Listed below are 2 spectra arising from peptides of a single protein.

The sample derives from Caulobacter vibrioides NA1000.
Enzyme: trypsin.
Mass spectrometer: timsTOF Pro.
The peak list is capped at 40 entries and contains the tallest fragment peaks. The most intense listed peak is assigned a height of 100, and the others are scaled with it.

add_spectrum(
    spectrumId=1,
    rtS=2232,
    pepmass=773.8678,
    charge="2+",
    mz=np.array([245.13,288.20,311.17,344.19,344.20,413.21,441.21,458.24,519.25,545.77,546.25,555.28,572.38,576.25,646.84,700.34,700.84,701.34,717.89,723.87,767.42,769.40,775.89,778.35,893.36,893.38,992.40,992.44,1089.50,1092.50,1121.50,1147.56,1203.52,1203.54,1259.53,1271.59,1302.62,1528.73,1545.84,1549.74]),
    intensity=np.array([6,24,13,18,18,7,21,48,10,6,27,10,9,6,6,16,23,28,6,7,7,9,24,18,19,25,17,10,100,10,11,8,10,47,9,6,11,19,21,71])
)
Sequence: FPVNPVDSC(+57.02)QDLR
P(correct): 99%
Peak labels: 245.13 [b_2], 288.20 [y_2], 344.20 [b_3], 441.21 [b_4-NH3], 458.24 [b_4], 555.28 [b_5], 700.34 [y_12^2], 700.84 [y_12^2+i], 701.34 [y_12^2+2i], 769.40 [b_7], 778.35 [y_6], 893.38 [y_7], 992.44 [y_8], 1089.50 [y_9], 1203.54 [y_10], 1259.53 [b_11], 1302.62 [y_11]

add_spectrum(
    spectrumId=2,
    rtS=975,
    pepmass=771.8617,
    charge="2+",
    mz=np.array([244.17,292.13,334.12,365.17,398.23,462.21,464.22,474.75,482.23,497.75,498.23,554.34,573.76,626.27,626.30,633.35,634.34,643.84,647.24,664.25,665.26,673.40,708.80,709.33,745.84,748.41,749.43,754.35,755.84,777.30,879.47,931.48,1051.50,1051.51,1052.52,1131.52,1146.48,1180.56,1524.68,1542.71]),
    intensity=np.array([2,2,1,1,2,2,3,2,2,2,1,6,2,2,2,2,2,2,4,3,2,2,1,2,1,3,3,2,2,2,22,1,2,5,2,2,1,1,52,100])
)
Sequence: QYAEGN(+0.98)MGHRPGPK
P(correct): 99%
Peak labels: 244.17 [y_2], 292.13 [b_2], 398.23 [y_4], 482.23 [internal MGHR], 497.75 [y_9^2], 554.34 [y_5], 626.30 [y_12^2], 647.24 [b_6-NH3], 664.25 [b_6], 748.41 [y_7], 777.30 [b_7-H2O], 879.47 [y_8], 1051.51 [y_10], 1180.56 [y_11], 1542.71 [precursor]

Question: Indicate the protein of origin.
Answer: Glutamine synthetase (glnA, A0A0H3C9D7).

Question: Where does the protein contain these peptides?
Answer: QYAEGNMGHRPGPK (165-178), FPVNPVDSCQDLR (182-194).

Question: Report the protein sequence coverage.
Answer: 27/469 residues (6%).